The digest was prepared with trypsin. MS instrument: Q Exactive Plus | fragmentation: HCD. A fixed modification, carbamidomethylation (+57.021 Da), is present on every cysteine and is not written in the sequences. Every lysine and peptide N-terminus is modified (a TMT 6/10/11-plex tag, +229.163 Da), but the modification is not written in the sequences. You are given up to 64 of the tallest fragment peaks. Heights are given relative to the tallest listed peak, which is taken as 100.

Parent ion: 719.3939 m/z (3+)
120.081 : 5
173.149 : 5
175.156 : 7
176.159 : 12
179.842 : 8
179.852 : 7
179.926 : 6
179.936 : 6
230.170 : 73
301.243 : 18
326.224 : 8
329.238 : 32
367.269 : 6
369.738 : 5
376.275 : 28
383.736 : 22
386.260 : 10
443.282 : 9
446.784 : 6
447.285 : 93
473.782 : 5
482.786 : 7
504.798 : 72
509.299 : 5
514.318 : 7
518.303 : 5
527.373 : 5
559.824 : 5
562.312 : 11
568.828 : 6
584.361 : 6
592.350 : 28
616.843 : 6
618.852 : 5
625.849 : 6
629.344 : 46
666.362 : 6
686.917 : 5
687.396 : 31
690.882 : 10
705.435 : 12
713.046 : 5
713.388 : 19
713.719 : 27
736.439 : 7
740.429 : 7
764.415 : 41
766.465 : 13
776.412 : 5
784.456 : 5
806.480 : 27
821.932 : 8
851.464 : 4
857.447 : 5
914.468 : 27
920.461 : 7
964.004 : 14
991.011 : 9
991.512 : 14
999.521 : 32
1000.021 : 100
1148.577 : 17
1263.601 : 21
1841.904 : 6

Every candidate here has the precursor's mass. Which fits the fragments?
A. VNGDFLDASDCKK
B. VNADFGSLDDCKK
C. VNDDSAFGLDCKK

B (VNADFGSLDDCKK). Ion types: b and y; matched: 10 for A, 19 for B and 10 for C.

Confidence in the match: 0.99
Fragment assignments:
| m/z | ion |
|---|---|
| 120.081 | F immonium |
| 230.170 | whole tag |
| 301.243 | a1 |
| 329.238 | b1 |
| 367.269 | y2^2 |
| 376.275 | y1 |
| 443.282 | b2 |
| 447.285 | y3^2 |
| 504.798 | y4^2 |
| 514.318 | b3 |
| 562.312 | y5^2 |
| 618.852 | y6^2 |
| 629.344 | b4 |
| 690.882 | y8^2 |
| 713.388 | prec-H2O^3 |
| 713.719 | prec-NH3^3 |
| 764.415 | y9^2 |
| 776.412 | b5 |
| 821.932 | y10^2 |
| 857.447 | y11^2 |
| 914.468 | y12^2 |
| 920.461 | b7 |
| 1148.577 | b9 |
| 1263.601 | b10 |